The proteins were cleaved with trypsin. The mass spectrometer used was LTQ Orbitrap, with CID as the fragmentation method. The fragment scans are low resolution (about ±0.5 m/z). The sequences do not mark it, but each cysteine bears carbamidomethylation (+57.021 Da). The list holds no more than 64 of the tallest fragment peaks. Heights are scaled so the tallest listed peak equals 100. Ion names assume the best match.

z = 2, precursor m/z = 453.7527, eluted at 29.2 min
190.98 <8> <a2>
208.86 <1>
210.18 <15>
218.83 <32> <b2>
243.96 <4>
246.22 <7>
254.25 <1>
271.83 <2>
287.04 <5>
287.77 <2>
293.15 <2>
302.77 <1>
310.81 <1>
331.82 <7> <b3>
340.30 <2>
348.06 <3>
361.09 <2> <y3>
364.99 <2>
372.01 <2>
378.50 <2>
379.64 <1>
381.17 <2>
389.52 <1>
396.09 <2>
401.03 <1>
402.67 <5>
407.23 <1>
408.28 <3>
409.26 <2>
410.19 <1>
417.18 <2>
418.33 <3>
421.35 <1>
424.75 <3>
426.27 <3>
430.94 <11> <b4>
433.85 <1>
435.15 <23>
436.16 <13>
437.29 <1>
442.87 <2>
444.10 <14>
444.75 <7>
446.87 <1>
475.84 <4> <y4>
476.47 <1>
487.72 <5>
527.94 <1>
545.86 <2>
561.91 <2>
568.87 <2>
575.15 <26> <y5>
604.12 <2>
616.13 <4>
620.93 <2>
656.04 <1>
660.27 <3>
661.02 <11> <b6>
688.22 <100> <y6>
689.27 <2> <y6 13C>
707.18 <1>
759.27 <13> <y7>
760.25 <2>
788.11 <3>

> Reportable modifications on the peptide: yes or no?
Nope.

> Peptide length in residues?
Length: 8 residues.

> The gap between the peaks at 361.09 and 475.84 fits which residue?
The gap is 114.75, which matches aspartate (D), residue mass 115.03.

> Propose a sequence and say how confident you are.
FALVDDVK (99%)

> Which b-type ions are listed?
b2, b3, b4 and b6.

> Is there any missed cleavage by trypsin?
None.